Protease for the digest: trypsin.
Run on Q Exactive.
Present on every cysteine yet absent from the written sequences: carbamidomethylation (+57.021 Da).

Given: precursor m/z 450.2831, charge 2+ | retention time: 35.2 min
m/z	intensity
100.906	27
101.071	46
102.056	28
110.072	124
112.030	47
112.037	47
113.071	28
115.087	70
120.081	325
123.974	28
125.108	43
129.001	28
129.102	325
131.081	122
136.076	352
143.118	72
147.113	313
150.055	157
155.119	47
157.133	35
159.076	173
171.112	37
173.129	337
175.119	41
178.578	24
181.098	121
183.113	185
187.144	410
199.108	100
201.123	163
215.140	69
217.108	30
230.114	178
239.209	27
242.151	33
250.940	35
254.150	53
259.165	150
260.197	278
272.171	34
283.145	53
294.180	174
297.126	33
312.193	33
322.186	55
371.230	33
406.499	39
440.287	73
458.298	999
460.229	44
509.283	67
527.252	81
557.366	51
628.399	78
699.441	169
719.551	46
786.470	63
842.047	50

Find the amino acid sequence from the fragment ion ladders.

At charge 2+, a precursor m/z of 450.2831 gives a neutral mass of 898.552 Da.

Reading the y ions from the C-terminus, with water plus a proton (19.018) as the start:
y1 147.113: +128.095 = K
y2 260.197: +113.084 = L/I
y4 458.298: +198.101 = a gap consistent with P + T
y5 557.366: +99.068 = V
y6 628.399: +71.033 = A
y7 699.441: +71.042 = A
y8 786.470: +87.029 = S
Last y ion to MH+: 113.09 = L/I

The steps fix LSAAV<198.101>LK, where a mass stands for residues that they leave open. L stands for leucine or isoleucine, which have the same mass.

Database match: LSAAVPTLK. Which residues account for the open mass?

198.101: PT, 198.100 by calculation
Total: 898.549 Da calculated, 898.552 Da from the precursor.

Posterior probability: 0.99
Annotated peaks:
m/z 129.102: y1-18
m/z 131.081: int(SA-28)
m/z 143.118: int(AV-28)
m/z 147.113: y1
m/z 159.076: int(SA)
m/z 171.112: int(AV)
m/z 173.129: a2
m/z 181.098: int(PT-18)
m/z 183.113: b2-18
m/z 187.144: int(TL-28)
m/z 199.108: int(PT)
m/z 201.123: b2
m/z 215.140: int(TL)
m/z 230.114: int(SAA)
m/z 242.151: int(AAV)
m/z 254.150: b3-18
m/z 260.197: y2
m/z 294.180: int(PTL-18)
m/z 312.193: int(PTL)
m/z 440.287: y4-18
m/z 458.298: y4
m/z 557.366: y5
m/z 628.399: y6
m/z 699.441: y7
m/z 786.470: y8